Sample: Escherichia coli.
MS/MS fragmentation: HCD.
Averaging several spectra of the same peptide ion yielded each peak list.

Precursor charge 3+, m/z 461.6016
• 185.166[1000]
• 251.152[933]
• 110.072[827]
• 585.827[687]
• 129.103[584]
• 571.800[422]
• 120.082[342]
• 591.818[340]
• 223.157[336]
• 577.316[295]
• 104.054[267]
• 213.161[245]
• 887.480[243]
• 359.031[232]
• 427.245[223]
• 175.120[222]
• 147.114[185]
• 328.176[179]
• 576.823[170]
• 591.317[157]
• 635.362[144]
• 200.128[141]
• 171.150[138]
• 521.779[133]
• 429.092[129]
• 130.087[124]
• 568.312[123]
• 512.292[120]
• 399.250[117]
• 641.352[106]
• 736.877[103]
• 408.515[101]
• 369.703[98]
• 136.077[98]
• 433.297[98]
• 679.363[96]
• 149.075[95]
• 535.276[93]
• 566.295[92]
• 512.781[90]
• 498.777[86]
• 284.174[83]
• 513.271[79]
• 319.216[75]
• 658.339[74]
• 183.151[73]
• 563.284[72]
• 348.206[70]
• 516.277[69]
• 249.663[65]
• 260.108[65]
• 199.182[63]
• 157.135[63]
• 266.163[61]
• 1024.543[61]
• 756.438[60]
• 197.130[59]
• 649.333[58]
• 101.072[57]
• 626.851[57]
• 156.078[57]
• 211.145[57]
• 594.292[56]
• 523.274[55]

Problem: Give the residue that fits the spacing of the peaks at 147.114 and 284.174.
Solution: For a gap of 137.060, the match is histidine (H), with residue mass 137.059.

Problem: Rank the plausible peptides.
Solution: LVFAIRDGLNHK (0.99)

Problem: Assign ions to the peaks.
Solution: 110.072 imm. H; 120.082 imm. F; 129.103 y1-H2O; 130.087 y1-NH3; 147.114 y1; 185.166 a2; 213.161 b2; 266.163 y2-H2O; 284.174 y2; 512.292 y9²⁺; 576.823 y10-H2O²⁺; 577.316 y10-NH3²⁺; 585.827 y10²⁺; 626.851 y11-NH3²⁺; 635.362 y11²⁺

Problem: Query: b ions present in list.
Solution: b2.